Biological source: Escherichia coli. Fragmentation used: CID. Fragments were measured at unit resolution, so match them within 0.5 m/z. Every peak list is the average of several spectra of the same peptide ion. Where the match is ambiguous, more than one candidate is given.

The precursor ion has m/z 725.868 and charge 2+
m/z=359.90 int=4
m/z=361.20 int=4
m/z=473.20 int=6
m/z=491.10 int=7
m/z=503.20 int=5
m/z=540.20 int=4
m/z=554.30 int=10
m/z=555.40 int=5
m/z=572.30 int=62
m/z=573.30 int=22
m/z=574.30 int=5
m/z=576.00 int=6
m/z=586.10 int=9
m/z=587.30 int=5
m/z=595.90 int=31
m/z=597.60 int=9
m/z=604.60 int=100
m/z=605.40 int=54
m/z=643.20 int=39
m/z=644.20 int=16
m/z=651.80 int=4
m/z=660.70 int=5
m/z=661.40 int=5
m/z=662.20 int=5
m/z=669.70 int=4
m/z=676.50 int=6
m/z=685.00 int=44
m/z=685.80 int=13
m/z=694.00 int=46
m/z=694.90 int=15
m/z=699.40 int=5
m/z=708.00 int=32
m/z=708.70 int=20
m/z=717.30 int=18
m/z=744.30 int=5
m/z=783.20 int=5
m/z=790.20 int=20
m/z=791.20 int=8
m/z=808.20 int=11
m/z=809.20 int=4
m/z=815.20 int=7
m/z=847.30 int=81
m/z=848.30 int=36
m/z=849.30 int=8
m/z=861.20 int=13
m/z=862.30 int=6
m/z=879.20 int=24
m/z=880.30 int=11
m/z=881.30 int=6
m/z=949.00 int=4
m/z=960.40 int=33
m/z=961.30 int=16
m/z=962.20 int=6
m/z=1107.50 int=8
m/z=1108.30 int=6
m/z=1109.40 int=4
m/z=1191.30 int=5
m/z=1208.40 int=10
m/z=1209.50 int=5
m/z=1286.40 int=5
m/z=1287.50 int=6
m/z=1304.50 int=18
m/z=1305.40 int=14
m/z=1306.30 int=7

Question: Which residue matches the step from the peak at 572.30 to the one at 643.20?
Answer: Difference 70.90, in line with alanine (A) (residue mass 71.04).

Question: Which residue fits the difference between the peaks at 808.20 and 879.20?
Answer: The match is alanine (A): gap 71.00, residue mass 71.04.

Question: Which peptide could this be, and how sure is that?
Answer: IETM(+15.99)LGM(+15.99)APNTLK
Confidence: 99%

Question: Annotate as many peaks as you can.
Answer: y3 at 361.20; b4-H2O at 473.20; b4 at 491.10; y10^2 or y5-H2O at 554.30; y5 at 572.30; y5 M+1 at 573.30; b5-H2O at 586.10; y11^2 at 604.60; y6 at 643.20; y6 M+1 at 644.20; b6 at 661.40; y7 or b7-H2O at 790.20; b7 at 808.20; b7 M+1 at 809.20; y8 at 847.30; y8 M+1 at 848.30; b8-H2O at 861.20; b8-H2O M+1 at 862.30; b8 at 879.20; b8 M+1 at 880.30; y9 at 960.40; y9 M+1 at 961.30; y10 at 1107.50; y10 M+1 at 1108.30; y11 at 1208.40; y11 M+1 at 1209.50; b12-H2O at 1286.40; b12-NH3 at 1287.50; b12 at 1304.50; b12 M+1 at 1305.40

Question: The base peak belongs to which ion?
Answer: The ion y11^2 accounts for m/z 604.60: the last 11 residues (TMLGMAPNTLK), charge 2+.

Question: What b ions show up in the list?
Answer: b4, b6, b7, b8 and b12.

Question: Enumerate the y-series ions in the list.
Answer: y3, y5, y6, y8, y9, y10 and y11.

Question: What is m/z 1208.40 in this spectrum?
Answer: The ion y11 gives the peak at m/z 1208.40; it corresponds to the last 11 residues (TMLGMAPNTLK), charge 1+.